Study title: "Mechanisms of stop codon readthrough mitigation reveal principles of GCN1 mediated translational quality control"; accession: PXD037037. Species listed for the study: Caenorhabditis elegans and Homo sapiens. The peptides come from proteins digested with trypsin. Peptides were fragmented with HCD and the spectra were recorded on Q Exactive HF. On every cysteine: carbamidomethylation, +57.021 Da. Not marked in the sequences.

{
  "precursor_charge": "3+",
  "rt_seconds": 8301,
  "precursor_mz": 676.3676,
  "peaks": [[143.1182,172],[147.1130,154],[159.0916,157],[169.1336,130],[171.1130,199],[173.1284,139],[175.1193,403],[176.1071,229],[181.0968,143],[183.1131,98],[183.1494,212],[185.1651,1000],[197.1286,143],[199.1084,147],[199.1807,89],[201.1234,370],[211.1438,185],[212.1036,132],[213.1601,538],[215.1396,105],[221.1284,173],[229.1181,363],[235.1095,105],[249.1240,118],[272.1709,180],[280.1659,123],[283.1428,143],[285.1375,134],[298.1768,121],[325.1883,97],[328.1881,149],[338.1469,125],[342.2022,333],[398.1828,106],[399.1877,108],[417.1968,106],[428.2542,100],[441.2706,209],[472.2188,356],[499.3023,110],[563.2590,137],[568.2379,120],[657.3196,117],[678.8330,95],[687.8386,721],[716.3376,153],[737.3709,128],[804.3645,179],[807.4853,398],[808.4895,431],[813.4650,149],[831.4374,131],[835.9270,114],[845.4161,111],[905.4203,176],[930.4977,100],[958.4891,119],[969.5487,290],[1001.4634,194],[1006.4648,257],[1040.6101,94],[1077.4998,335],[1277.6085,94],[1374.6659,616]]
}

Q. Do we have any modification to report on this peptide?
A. Yes, as follows: dioxidation on M17.

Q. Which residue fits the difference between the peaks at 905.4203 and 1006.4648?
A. With a residue mass of 101.0477, threonine (T) matches the gap of 101.0445.

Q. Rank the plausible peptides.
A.
* LVLDIVPTVATTHVTEM(+31.99)R [90%]

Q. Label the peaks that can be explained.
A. 175.12 [y1], 185.17 [a2], 213.16 [b2], 280.17 [int VPT-18], 298.18 [int VPT], 328.19 [int VLD], 338.15 [y2], 342.20 [int LDI], 441.27 [b4], 568.24 [y4], 678.83 [y12-18^2], 687.84 [y12^2], 737.37 [y13^2], 804.36 [y6], 905.42 [y7], 1006.46 [y8], 1077.50 [y9], 1277.61 [y11], 1374.67 [y12]

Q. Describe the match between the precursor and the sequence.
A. The expected m/z is 676.3662, making the error +2.0 ppm.

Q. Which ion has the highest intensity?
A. The ion a2 gives the peak at m/z 185.1651; it corresponds to the first 2 residues (LV), charge 1+, minus CO.